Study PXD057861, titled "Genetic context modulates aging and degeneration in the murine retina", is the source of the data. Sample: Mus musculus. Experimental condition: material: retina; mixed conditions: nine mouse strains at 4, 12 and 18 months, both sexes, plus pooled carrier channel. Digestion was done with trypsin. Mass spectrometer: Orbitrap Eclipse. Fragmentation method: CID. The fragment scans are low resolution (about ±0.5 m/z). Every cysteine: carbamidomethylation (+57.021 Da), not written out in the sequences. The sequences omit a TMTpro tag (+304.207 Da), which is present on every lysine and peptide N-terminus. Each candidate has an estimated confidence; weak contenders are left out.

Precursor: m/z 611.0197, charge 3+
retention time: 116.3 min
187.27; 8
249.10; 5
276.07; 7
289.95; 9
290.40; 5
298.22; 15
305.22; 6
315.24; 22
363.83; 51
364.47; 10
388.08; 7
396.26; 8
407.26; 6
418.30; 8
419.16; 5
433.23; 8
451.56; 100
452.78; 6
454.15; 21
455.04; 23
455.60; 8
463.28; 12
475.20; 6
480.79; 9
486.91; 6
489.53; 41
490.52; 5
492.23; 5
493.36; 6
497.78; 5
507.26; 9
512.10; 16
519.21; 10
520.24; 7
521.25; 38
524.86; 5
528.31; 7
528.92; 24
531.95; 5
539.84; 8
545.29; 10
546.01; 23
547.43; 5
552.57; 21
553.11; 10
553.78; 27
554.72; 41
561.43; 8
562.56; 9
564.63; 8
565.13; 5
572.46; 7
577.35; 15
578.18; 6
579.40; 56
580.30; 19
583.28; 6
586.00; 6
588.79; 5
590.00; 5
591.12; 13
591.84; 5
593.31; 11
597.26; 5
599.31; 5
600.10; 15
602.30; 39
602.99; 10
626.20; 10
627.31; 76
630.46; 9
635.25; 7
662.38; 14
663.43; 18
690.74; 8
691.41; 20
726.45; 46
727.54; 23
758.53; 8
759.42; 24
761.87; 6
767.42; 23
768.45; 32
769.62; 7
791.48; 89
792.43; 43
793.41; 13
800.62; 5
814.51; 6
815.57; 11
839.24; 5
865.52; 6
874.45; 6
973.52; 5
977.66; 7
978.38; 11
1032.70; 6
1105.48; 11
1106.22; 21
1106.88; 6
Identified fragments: 451.56 -> y1; 579.40 -> y2; 726.45 -> y3; 363.83 -> y3^2; 418.30 -> b1; 662.38 -> b3; 791.48 -> b4; 396.26 -> b4^2; 977.66 -> b5; 489.53 -> b5^2; 1105.48 -> b6; 553.78 -> b6^2; 627.31 -> b7^2; 561.43 -> y2-18; 521.25 -> y5^2 or a2; 580.30 -> y2 isotope; 727.54 -> y3 isotope; 792.43 -> b4 isotope
Best hit: LMLEWQFQK
Match probability: 0.99
Runners-up: none
Modified residues: only the fixed ones | Precursor error: +0.7 ppm | Matched intensity: 43% | Backbone bonds with an ion: 7 of 8 | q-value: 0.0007 | Protein match: Afadin (Afdn, Q9QZQ1) | Position in protein: 1558-1566 | Taxon: Mus musculus | Residues the ladder does not order: M2-L3